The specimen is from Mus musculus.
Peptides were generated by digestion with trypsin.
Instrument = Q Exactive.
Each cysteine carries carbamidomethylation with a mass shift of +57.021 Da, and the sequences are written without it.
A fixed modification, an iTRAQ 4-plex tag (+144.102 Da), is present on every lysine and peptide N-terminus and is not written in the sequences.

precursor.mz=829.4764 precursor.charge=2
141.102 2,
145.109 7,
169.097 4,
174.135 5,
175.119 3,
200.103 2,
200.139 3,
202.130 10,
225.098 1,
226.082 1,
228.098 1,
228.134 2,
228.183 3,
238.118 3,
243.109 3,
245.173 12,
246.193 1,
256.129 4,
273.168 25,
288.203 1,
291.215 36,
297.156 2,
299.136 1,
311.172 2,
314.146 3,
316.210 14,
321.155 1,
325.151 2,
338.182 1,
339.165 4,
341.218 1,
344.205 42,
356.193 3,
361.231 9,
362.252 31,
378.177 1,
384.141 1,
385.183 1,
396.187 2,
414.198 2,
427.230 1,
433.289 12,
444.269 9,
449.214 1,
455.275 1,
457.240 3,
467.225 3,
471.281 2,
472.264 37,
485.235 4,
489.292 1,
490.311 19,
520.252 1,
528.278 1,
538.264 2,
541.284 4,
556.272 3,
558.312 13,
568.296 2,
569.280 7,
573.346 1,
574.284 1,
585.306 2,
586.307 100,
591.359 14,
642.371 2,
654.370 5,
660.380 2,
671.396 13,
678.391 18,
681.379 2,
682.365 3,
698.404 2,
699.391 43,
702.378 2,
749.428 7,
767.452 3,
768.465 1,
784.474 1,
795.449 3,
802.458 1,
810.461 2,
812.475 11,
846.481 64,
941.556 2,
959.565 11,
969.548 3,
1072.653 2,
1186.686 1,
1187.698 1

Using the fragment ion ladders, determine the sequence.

Precursor (2+) at m/z 829.4764: neutral mass 1656.938 Da.

y series, read from the C-terminus, starting from water plus a proton (19.018):
y1 291.215: +272.197 = K(+144.10)
y2 362.252: +71.037 = A
y3 433.289: +71.037 = A
y4 490.311: +57.022 = G
y5 591.359: +101.048 = T
y6 678.391: +87.032 = S
y7 749.428: +71.037 = A
y8 846.481: +97.053 = P
y9 959.565: +113.084 = L/I
y10 1072.653: +113.088 = L/I
y11 1186.686: +114.033 = N
Taking the last y ion from MH+ leaves 471.26 = a gap, left open

b ions, from the N-terminus, starting at a proton (1.007):
b1 202.130: +201.123 = G with the terminal +144.10
b2 273.168: +71.038 = A
b3 344.205: +71.037 = A
b4 472.264: +128.059 = Q
b5 586.307: +114.043 = N
b6 699.391: +113.084 = L/I
b7 812.475: +113.084 = L/I

The matching peptide is GAAQNIIPASTGAAK; 1656.940 Da is its calculated mass. These steps cannot tell L from I.

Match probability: 99%
Fragment matches: 291.215 y1 | 362.252 y2 | 433.289 y3 | 490.311 y4 | 591.359 y5 | 678.391 y6 | 749.428 y7 | 846.481 y8 | 959.565 y9 | 1072.653 y10 | 1186.686 y11 | 202.130 b1 | 273.168 b2 | 344.205 b3 | 472.264 b4 | 586.307 b5 | 699.391 b6 | 812.475 b7 | 573.346 y5-H2O | 660.380 y6-H2O | 941.556 y9-H2O | 471.281 y9-H2O++ | 568.296 b5-H2O | 569.280 b5-NH3 | 681.379 b6-H2O | 682.365 b6-NH3 | 795.449 b7-NH3 | 174.135 a1 | 245.173 a2 | 316.210 a3 | 444.269 a4 | 558.312 a5 | 671.396 a6 | 141.102 int. PA-CO | 169.097 int. PA | 200.103 int. AQ | 200.139 int. NI-CO | 228.134 int. NI | 238.118 int. PAS-H2O | 243.109 int. QN | 256.129 int. PAS | 314.146 int. AQN | 341.218 int. NII | 356.193 int. QNI | 385.183 int. AAQN | 414.198 int. PASTG | 427.230 int. AQNI | 485.235 int. PASTGA | 145.109 cleaved tag | 1187.698 y11 iso1